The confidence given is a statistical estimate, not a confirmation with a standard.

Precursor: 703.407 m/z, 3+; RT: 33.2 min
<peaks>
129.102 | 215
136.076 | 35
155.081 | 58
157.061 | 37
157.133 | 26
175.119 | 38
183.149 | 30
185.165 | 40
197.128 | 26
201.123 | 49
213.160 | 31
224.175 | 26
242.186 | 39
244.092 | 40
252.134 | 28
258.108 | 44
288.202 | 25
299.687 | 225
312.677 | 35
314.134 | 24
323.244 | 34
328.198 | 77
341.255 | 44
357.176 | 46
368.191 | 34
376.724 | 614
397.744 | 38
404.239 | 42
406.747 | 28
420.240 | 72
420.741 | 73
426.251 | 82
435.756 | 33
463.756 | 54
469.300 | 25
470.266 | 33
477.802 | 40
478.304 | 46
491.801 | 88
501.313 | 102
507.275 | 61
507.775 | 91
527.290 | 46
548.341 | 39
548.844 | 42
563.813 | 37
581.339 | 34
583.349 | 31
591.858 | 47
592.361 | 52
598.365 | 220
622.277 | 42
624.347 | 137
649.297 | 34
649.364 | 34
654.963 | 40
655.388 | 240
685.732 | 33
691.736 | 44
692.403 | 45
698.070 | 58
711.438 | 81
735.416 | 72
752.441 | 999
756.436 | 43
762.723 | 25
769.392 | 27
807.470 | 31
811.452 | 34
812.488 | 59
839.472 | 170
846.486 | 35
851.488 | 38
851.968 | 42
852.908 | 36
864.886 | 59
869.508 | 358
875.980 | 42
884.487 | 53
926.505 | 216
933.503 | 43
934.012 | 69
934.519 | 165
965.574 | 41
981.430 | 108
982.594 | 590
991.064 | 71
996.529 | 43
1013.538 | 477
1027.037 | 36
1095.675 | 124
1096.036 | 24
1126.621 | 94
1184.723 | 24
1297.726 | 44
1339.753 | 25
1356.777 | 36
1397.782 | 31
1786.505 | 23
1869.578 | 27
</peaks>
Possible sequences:
  KLVEQLTGLISSSPGPPTRK (confidence 0.99)
PTMs: none
Theoretical neutral mass: 2107.2001 Da
Intensity explained: 69%
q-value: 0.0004
Organism: Homo sapiens
Peak labels: y1-H2O (129.10), PG internal (155.08), LV-CO internal (185.17), IS internal (201.12), LV internal (213.16), b2-H2O (224.18), b2 (242.19), PGP internal (252.13), EQ internal (258.11), b3-H2O (323.24), y6^2 (328.20), b3 (341.26), VEQ internal (357.18), y7^2 (376.72), b7-H2O^2 (397.74), b7^2 (406.75), y8^2 (420.24), y8^2+i (420.74), b8-H2O^2 (426.25), y9^2 (463.76), b9^2 (491.80), y4 (501.31), y10^2 (507.28), b10^2 (548.34), b10^2+i (548.84), y11^2 (563.81), b11-NH3^2 (583.35), b11^2 (591.86), b11^2+i (592.36), y6 (655.39), b6 (711.44), y7-NH3 (735.42), y7 (752.44), y16-NH3^2 (811.45), b7 (812.49), y8 (839.47), b8 (869.51), y17^2 (884.49), y9 (926.51), y18^2 (934.01), b9-NH3 (965.57), b9 (982.59), y10 (1013.54), b10 (1095.68), y11 (1126.62), b13-NH3 (1339.75), b13 (1356.78), y14 (1397.78)

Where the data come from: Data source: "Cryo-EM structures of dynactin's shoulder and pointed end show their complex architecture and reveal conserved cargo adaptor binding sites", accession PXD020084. The biological material was derived from Homo sapiens. Experimental condition: run type: fraction series; material: purified dynactin complex from brain; treatment: BS3 crosslinking; dose: 1.5 mM BS3; time: 2 hours crosslinking at 4 °C; extract: peptide size exclusion crosslink enrichment; fraction: SEC fraction 10. Proteins were subjected to digestion with trypsin. The peptides were measured on Orbitrap Fusion Lumos.